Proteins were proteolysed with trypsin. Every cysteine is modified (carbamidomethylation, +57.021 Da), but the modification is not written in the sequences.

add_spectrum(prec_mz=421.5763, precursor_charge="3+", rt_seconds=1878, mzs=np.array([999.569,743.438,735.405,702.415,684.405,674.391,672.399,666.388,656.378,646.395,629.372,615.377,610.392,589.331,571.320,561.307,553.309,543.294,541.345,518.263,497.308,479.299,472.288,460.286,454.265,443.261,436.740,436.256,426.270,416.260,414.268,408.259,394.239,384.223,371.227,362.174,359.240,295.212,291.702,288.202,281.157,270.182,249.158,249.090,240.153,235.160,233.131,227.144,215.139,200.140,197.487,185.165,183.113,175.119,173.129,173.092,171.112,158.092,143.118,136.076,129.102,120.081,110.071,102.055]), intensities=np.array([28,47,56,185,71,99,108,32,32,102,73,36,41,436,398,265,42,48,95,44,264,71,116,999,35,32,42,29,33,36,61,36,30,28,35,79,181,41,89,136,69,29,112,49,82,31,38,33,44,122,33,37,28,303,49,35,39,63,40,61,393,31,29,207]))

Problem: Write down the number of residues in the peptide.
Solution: It contains 11 residues.

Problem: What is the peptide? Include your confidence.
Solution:
* AKLTM(ox)IETALR (prob. 0.99)

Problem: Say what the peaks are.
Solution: 102.055 (immonium E); 158.092 (y1-NH3); 173.092 (internal-TA); 175.119 (y1); 183.113 (b2-NH3); 200.140 (b2); 215.139 (internal-LT); 249.090 (internal-TM(ox)); 281.157 (b5 2+); 288.202 (y2); 295.212 (b3-H2O); 359.240 (y3); 362.174 (internal-LTM(ox)); 414.268 (b4); 443.261 (y4-NH3); 460.286 (y4); 497.308 (b5-CH4SO); 543.294 (b5-H2O); 561.307 (b5); 571.320 (y5-H2O); 589.331 (y5); 610.392 (b6-CH4SO); 646.395 (a6); 656.378 (b6-H2O); 674.391 (b6); 684.405 (y6-H2O); 702.415 (y6)

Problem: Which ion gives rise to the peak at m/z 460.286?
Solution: At m/z 460.286 the ion is y4, which denotes the last 4 residues (TALR), charge 1+.